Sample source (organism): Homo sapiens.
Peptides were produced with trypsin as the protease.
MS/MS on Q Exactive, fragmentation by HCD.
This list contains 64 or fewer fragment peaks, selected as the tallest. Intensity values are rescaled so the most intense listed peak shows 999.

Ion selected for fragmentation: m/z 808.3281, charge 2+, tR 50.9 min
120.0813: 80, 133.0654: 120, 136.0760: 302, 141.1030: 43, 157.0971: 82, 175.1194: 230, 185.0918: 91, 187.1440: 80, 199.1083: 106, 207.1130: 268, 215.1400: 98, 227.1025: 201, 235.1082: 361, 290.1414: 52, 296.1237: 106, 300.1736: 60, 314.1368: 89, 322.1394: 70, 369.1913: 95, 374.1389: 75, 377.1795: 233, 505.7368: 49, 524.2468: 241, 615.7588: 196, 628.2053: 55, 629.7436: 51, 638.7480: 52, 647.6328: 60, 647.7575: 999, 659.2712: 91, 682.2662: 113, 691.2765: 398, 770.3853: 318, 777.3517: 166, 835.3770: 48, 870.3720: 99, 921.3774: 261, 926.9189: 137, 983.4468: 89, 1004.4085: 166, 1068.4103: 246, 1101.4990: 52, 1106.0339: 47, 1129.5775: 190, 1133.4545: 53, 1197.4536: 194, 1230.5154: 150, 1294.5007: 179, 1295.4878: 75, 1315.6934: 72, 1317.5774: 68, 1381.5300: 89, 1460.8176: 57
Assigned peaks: 175.1194: y1+ +R, 290.1414: y2+ +D, 377.1795: y3+ +S, 524.2468: y4+ +F, 770.3853: y6+ +FV, 921.3774: y7+ +C[+47.9847], 1068.4103: y8+ +M[+15.9949], 1197.4536: y9+ +E, 1294.5007: y10+ +P, 647.7575: y10++, 1381.5300: y11+ +S, 691.2765: y11++, 235.1082: b2+ +YA, 322.1394: b3+ +S, 1004.4085: y8-CH4SO+, 1133.4545: y9-CH4SO+, 1230.5154: y10-CH4SO+, 615.7588: y10-CH4SO++, 638.7480: y10-H2O++, 659.2712: y11-CH4SO++, 682.2662: y11-H2O++, 207.1130: a2+, 157.0971: internal-SP-CO, 185.0918: internal-SP, 199.1083: internal-PE-CO, 227.1025: internal-PE, 296.1237: internal-SPE-H2O, 314.1368: internal-SPE, 374.1389: internal-PEM[+15.9949], 120.0813: imm(F), 136.0760: imm(Y)
Sequence: YASPEM[+15.9949]C[+47.9847]FVFSDR (fairly confident, 90%)
Mods: oxidation on M6 and trioxidation on C7; Elemental formula: C69H98N16O25S2; Calculated monoisotopic mass: 1614.6330 Da; Precursor error: +5.3 ppm; Cleavages seen: 10 of 12; Protein match: Adenylosuccinate lyase (ADSL, P30566); Protein positions: 21-33